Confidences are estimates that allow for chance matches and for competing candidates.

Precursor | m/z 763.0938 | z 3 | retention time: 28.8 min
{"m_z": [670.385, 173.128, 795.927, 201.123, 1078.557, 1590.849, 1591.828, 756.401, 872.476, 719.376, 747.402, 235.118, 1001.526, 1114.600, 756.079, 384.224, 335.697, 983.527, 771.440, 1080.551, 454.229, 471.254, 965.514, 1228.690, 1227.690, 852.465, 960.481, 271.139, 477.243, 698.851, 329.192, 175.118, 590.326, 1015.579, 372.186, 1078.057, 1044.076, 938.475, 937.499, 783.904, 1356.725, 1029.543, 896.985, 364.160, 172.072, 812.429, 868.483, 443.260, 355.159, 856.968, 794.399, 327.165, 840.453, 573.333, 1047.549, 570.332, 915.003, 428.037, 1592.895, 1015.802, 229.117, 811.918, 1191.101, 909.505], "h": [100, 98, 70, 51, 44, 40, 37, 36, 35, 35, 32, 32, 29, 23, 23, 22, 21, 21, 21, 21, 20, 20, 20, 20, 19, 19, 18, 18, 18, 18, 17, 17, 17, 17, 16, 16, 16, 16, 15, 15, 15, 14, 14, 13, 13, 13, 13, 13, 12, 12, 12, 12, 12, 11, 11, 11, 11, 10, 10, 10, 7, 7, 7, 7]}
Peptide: SLGNVIIPHELLETTPGEVIR [0.99]
Elemental formula: C102H171N27O32
Calculated monoisotopic mass: 2286.2583 Da
Precursor error: +0.5 ppm
Species: Caulobacter vibrioides
Neutral mass: 2286.260 Da
Order not fixed by the main ion series: S1-L2, G3-N4, G17-I20
Fragment ions:
y(1) +R 175.118
y(5) 573.333
y(6) +P 670.385
y(6)^2 335.697
y(7) +T 771.440
y(8) +T 872.476
y(9) +E 1001.526
y(10) +L 1114.600
y(11) +L 1227.690
y(12) +E 1356.725
y(13)^2 +H 747.402
y(14) +P 1590.849
y(14)^2 795.927
y(15)^2 +I 852.465
y(19)^2 1044.076
b(2) +SL 201.123
b(4) +GN 372.186
b(5) +V 471.254
b(4)-17 355.159
b(5)-17 454.229
a(2) 173.128
a(5) 443.260
int(GN) 172.072
int(EV) 229.117
int(PH) 235.118
int(GNV) 271.139
int(PHE) 364.160
int(LGNV) 384.224
int(IPHE) 477.243
int(PHELL) 590.326
y(11) 13C 1228.690

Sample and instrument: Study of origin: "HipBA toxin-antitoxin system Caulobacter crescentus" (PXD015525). This sample is of Caulobacter vibrioides NA1000 origin. Cells lysed by pressure disruption, TCA/acetone protein precipitation, Lys-C/trypsin digestion, SCX fractionation, Fe-IMAC phosphopeptide enrichment; nano-LC C18 reversed phase, Q Exactive data-dependent MS/MS, positive mode. Conditions of this sample: strain: NA1000; material: cells; genotype: wild type; time: exponential phase; medium: PYE; extract: SCX fraction, IMAC phosphopeptide enrichment. Protein cleavage by trypsin. Mass spectrometer Q Exactive, fragmentation HCD.